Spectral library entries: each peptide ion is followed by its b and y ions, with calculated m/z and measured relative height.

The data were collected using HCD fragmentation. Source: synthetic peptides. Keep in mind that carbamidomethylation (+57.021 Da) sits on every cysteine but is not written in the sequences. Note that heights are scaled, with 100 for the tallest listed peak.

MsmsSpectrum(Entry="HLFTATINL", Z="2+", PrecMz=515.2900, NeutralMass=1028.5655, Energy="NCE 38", ms2=[
    (132.102, 100, "y1"),
    (246.145, 23, "y2"),
    (251.150, 95, "b2"),
    (398.219, 17, "b3"),
    (499.266, 16, "b4"),
    (570.303, 32, "b5"),
    (671.351, 60, "b6"),
    (784.435, 15, "b7")
])

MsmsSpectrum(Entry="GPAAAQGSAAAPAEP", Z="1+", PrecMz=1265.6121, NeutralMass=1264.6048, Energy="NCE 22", ms2=[
    (368.193, 1, "b5"),
    (413.203, 3, "y4"),
    (484.240, 1, "y5"),
    (496.251, 2, "b6"),
    (553.273, 1, "b7"),
    (640.305, 3, "b8"),
    (711.342, 9, "b9"),
    (770.368, 3, "y9"),
    (782.379, 20, "b10"),
    (853.416, 100, "b11"),
    (898.427, 3, "y10"),
    (950.469, 2, "b12"),
    (969.464, 1, "y11"),
    (1021.506, 9, "b13"),
    (1150.549, 62, "b14")
])

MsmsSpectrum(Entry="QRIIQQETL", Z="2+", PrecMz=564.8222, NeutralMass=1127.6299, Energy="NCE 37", ms2=[
    (132.102, 39, "y1"),
    (233.150, 51, "y2"),
    (285.167, 31, "b2"),
    (320.200, 18, "b5++"),
    (398.251, 24, "b3"),
    (511.335, 82, "b4"),
    (639.394, 100, "b5"),
    (767.452, 53, "b6"),
    (896.495, 50, "b7"),
    (997.543, 7, "b8")
])

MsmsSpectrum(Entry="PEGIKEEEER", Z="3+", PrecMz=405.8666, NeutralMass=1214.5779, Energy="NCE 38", ms2=[
    (175.119, 88, "y1"),
    (227.103, 39, "b2"),
    (284.124, 51, "b3"),
    (304.162, 56, "y2"),
    (410.196, 30, "y6++"),
    (433.204, 26, "y3"),
    (562.247, 60, "y4"),
    (691.289, 100, "y5"),
    (819.384, 55, "y6")
])

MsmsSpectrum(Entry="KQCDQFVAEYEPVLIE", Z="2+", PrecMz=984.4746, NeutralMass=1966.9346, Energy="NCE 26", ms2=[
    (148.060, 15, "y1"),
    (261.145, 34, "y2"),
    (553.750, 11, "b9++"),
    (570.350, 56, "y5"),
    (635.282, 15, "b10++"),
    (699.803, 32, "b11++"),
    (748.330, 40, "b12++"),
    (797.864, 36, "b13++"),
    (807.345, 21, "b6"),
    (854.406, 27, "b14++"),
    (906.414, 36, "b7"),
    (910.948, 10, "b15++"),
    (977.451, 29, "b8"),
    (1106.494, 40, "b9"),
    (1269.557, 26, "b10"),
    (1398.599, 100, "b11"),
    (1594.721, 19, "b13"),
    (1707.805, 8, "b14")
])

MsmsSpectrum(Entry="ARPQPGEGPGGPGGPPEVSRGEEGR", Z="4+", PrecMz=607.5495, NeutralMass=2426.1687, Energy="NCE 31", ms2=[
    (175.119, 3, "y1"),
    (228.146, 4, "b2"),
    (232.140, 5, "y2"),
    (297.154, 3, "y8+++"),
    (368.690, 2, "b7++"),
    (397.201, 6, "b8++"),
    (404.870, 3, "y11+++"),
    (445.228, 3, "y8++"),
    (445.728, 3, "b9++"),
    (453.257, 16, "b4"),
    (474.238, 6, "b10++"),
    (475.236, 44, "y14+++"),
    (494.243, 8, "y15+++"),
    (502.749, 12, "b11++"),
    (513.250, 2, "y16+++"),
    (545.601, 25, "y17+++"),
    (558.276, 5, "y10++"),
    (564.608, 10, "y18+++"),
    (606.802, 21, "y11++"),
    (607.622, 15, "y19+++"),
    (608.297, 100, "b14++"),
    (635.313, 14, "y12++"),
    (658.980, 11, "y21+++"),
    (663.823, 28, "y13++"),
    (712.350, 72, "y14++"),
    (736.374, 18, "b7"),
    (740.861, 16, "y15++"),
    (769.371, 28, "y16++"),
    (769.871, 18, "b17++"),
    (790.380, 2, "y7"),
    (793.395, 22, "b8"),
    (817.898, 10, "y17++"),
    (846.408, 9, "y18++"),
    (947.469, 5, "b10"),
    (1004.491, 14, "b11")
])

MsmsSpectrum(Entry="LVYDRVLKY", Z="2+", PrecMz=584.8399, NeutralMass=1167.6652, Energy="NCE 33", ms2=[
    (182.081, 9, "y1"),
    (213.160, 20, "b2"),
    (310.176, 15, "y2"),
    (324.179, 1, "b5++"),
    (339.719, 1, "y5++"),
    (373.713, 1, "b6++"),
    (376.223, 1, "b3"),
    (397.232, 1, "y6++"),
    (423.260, 1, "y3"),
    (478.764, 8, "y7++"),
    (491.250, 1, "b4"),
    (494.303, 1, "b8++"),
    (522.329, 1, "y4"),
    (528.298, 8, "y8++"),
    (647.351, 14, "b5"),
    (678.430, 9, "y5"),
    (746.420, 13, "b6"),
    (793.457, 17, "y6"),
    (859.504, 29, "b7"),
    (956.520, 100, "y7"),
    (987.599, 10, "b8"),
    (1055.588, 17, "y8")
])

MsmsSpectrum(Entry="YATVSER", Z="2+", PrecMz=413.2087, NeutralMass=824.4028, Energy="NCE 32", ms2=[
    (175.119, 26, "y1"),
    (235.108, 24, "b2"),
    (245.635, 1, "y4++"),
    (304.162, 4, "y2"),
    (336.155, 4, "b3"),
    (391.194, 41, "y3"),
    (490.262, 28, "y4"),
    (591.310, 100, "y5"),
    (662.347, 45, "y6")
])

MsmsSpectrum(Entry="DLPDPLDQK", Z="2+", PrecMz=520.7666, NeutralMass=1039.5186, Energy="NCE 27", ms2=[
    (147.113, 1, "y1"),
    (229.118, 10, "b2"),
    (275.171, 9, "y2"),
    (300.671, 3, "y5++"),
    (326.171, 4, "b3"),
    (390.198, 2, "y3"),
    (406.711, 100, "y7++"),
    (441.198, 1, "b4"),
    (463.253, 1, "y8++"),
    (503.282, 1, "y4"),
    (538.251, 10, "b5"),
    (600.335, 42, "y5"),
    (715.362, 7, "y6"),
    (812.415, 45, "y7")
])

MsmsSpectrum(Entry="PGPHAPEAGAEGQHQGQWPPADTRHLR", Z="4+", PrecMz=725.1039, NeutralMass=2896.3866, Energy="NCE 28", ms2=[
    (175.119, 20, "y1"),
    (341.709, 100, "y5++"),
    (389.193, 15, "b4"),
    (460.230, 49, "b5"),
    (531.794, 32, "y9++"),
    (566.957, 19, "y14+++"),
    (628.651, 14, "y16+++"),
    (668.805, 12, "b14++"),
    (714.351, 18, "y19+++"),
    (717.373, 50, "y12++"),
    (732.834, 25, "b15++"),
    (781.403, 32, "y13++"),
    (813.395, 53, "y22+++"),
    (814.384, 25, "b9"),
    (825.374, 9, "b17++"),
    (849.932, 16, "y14++"),
    (885.421, 9, "b10"),
    (908.432, 16, "b26+++"),
    (918.414, 11, "b18++"),
    (942.472, 13, "y16++"),
    (1006.994, 15, "y17++"),
    (1014.464, 10, "b11"),
    (1108.499, 14, "b22++"),
    (1199.544, 16, "b13")
])